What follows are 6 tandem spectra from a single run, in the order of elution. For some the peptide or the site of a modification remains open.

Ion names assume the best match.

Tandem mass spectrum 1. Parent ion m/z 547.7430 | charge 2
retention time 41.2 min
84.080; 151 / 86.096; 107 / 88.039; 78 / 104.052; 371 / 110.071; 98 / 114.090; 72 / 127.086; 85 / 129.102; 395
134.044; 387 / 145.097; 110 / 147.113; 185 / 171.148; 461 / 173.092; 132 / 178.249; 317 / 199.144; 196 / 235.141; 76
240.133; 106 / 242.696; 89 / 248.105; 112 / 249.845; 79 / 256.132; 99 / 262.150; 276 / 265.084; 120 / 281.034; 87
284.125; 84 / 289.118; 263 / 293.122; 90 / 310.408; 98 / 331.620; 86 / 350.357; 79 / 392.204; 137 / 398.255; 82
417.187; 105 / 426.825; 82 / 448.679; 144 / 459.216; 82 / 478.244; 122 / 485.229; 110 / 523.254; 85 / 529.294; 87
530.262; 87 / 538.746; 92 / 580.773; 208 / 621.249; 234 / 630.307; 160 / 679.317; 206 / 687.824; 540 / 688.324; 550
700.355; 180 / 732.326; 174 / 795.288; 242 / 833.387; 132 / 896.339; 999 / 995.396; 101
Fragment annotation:
| m/z | ion |
|---|---|
| 262.150 | y2+ |
| 621.249 | y5+ |
| 795.288 | y6+ |
| 896.339 | y7+ |
| 448.679 | y7++ |
| 995.396 | y8+ |
| 199.144 | b2+ |
| 171.148 | a2+ |
| 538.746 | parent-H2O++ |
| 88.039 | Imm-D |
Plausible peptides:
* VVTC[+71.0371]DEDSR (0.90)
Neutral mass: 1093.471 Da

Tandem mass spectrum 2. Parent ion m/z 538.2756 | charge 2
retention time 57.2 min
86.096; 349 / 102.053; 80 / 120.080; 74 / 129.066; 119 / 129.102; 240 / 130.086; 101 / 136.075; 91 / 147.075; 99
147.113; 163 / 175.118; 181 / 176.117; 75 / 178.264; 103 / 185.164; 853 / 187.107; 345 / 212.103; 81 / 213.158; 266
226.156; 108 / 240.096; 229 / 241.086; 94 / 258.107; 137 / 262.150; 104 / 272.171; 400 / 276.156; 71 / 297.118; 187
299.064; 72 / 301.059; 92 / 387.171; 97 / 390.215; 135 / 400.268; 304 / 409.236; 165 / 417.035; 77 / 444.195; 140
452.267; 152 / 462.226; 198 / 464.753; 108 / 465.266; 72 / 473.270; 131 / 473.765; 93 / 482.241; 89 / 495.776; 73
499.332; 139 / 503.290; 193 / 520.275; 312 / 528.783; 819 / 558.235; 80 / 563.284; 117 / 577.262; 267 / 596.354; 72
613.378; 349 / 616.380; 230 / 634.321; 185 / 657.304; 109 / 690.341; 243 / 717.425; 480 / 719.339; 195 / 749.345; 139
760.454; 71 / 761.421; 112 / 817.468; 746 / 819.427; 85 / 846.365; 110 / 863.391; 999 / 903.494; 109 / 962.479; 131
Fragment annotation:
| m/z | ion |
|---|---|
| 147.113 | y1+ |
| 276.156 | y2+ |
| 563.284 | y4+ |
| 634.321 | y5+ |
| 749.345 | y6+ |
| 863.391 | y7+ |
| 213.158 | b2+ |
| 129.102 | y1-H2O+ |
| 130.086 | y1-NH3+ |
| 846.365 | y7-NH3+ |
| 185.164 | a2+ |
| 86.096 | Imm-L/I |
| 102.053 | Imm-E |
Plausible peptides:
* LVNDAC[+71.0371]IEK (0.90)
Neutral mass: 1074.537 Da

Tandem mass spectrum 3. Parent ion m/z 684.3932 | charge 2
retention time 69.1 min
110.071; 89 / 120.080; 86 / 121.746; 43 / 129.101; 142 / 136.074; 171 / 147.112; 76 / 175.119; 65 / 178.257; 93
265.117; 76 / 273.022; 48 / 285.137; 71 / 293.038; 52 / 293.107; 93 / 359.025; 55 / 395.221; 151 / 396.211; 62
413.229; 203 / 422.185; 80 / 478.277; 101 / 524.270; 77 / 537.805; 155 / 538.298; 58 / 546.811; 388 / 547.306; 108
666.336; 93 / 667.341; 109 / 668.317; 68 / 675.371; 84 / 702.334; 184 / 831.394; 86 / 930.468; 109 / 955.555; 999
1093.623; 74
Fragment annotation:
| m/z | ion |
|---|---|
| 175.119 | y1+ |
| 955.555 | y8+ |
| 478.277 | y8++ |
| 546.811 | y9++ |
| 413.229 | b3+ |
| 537.805 | y9-H2O++ |
| 538.298 | y9-NH3++ |
| 395.221 | b3-H2O+ |
| 110.071 | Imm-H |
| 120.080 | Imm-F |
Plausible peptides:
* KFHPESQLLLR (0.90)
Matched intensity: 53%
Cleavages seen: 3 of 10
Neutral mass: 1366.772 Da
Residues whose order the peaks leave open: K1-F2, P4-L10

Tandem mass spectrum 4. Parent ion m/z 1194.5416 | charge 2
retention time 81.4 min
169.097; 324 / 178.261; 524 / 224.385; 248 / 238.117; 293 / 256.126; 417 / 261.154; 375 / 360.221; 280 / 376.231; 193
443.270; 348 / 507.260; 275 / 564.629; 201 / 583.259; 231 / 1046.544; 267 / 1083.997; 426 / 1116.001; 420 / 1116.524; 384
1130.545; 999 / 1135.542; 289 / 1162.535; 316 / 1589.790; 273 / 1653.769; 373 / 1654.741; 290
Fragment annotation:
| m/z | ion |
|---|---|
| 261.154 | y2+ |
| 360.221 | y3+ |
| 507.260 | y4+ |
| 1135.542 | y10+ |
| 256.126 | b3+ |
| 238.117 | b3-H2O+ |
| 1162.535 | parent-CH4SO++ |
Plausible peptides:
* GTPASWASM[Oxidation]NAYSGHSFIM[Oxidation]VNK (0.60)
Neutral mass: 2387.069 Da

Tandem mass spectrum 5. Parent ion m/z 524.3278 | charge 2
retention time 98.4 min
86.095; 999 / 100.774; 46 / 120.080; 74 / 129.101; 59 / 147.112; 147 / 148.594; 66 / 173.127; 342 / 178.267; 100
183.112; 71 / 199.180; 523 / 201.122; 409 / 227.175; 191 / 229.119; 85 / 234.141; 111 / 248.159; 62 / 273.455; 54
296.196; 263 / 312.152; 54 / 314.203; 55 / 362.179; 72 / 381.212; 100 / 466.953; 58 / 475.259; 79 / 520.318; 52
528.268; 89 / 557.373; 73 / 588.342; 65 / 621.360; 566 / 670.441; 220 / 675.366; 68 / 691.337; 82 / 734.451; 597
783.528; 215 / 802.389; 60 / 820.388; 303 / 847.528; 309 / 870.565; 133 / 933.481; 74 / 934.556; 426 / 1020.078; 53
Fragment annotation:
| m/z | ion |
|---|---|
| 147.112 | y1+ |
| 520.318 | y4+ |
| 621.360 | y5+ |
| 734.451 | y6+ |
| 847.528 | y7+ |
| 934.556 | y8+ |
| 201.122 | b2+ |
| 314.203 | b3+ |
| 675.366 | b6+ |
| 129.101 | y1-H2O+ |
| 783.528 | y7-CH4SO+ |
| 870.565 | y8-CH4SO+ |
| 183.112 | b2-H2O+ |
| 296.196 | b3-H2O+ |
| 173.127 | a2+ |
| 199.180 | internal II-CO |
| 227.175 | internal II |
| 475.259 | internal IITM[Oxidation] |
| 86.095 | Imm-L/I |
Plausible peptides:
* LSIITM[Oxidation]LIK (0.99)
Matched intensity: 74%
Cleavages seen: 7 of 8
Neutral mass: 1046.641 Da
Residues whose order the peaks leave open: none

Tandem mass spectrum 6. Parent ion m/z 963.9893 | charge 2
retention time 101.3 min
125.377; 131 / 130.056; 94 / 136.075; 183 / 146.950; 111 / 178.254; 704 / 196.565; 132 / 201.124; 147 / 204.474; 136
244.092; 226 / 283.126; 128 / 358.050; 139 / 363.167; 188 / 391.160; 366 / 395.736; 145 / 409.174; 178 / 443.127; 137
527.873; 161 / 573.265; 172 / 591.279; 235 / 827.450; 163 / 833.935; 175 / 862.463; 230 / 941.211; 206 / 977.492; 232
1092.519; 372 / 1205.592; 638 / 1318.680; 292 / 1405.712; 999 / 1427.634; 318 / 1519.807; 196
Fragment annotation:
| m/z | ion |
|---|---|
| 862.463 | y7+ |
| 977.492 | y8+ |
| 1092.519 | y9+ |
| 1205.592 | y10+ |
| 1318.680 | y11+ |
| 1405.712 | y12+ |
| 409.174 | b4+ |
| 244.092 | b3-H2O+ |
| 391.160 | b4-H2O+ |
| 591.279 | b6-H2O+ |
| 201.124 | internal IS |
Plausible peptides:
* SSSFISILDDETRDTLK (0.90)
Matched intensity: 52%
Cleavages seen: 7 of 16
Neutral mass: 1925.964 Da
Residues whose order the peaks leave open: S1-F4, E11-K17

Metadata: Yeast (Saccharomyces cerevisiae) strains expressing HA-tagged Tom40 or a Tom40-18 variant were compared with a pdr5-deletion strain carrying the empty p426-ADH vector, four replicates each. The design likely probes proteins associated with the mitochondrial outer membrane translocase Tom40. Sample details: organism: Saccharomyces cerevisiae. The peptides result from digestion with trypsin. MS2 fragmentation method: HCD.